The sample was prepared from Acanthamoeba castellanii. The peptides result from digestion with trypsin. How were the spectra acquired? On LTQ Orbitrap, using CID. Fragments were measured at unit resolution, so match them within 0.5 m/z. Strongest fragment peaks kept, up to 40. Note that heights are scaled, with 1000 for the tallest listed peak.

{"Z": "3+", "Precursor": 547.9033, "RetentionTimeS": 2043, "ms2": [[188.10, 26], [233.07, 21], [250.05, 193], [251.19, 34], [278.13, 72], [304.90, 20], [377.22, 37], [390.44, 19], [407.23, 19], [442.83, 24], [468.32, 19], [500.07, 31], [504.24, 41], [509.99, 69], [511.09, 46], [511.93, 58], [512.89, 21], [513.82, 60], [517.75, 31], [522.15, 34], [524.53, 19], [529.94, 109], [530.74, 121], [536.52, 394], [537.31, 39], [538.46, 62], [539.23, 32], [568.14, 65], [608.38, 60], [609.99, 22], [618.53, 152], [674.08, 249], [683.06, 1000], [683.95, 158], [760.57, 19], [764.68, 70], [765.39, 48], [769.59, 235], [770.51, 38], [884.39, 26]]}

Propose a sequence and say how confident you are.
NYETLHFEAC(cam)SDR (0.99)

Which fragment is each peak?
377.22 (y3), 608.38 (y5), 884.39 (y7), 442.83 (y7++), 568.14 (y9++), 618.53 (y10++), 683.06 (y11++), 764.68 (y12++), 278.13 (b2), 407.23 (b3), 517.75 (b8++), 674.08 (y11-H2O++), 250.05 (a2)

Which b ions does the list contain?
b2, b3 and b8.

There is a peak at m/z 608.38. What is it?
The peak at m/z 608.38 comes from y5, that is, the last 5 residues (ACSDR), charge 1+.

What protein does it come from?
Zinc finger protein (ACA1_066080, L8GXW3), residues 150 to 162.

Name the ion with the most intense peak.
m/z 683.06 is due to y11++, that is, the last 11 residues (ETLHFEACSDR), charge 2+.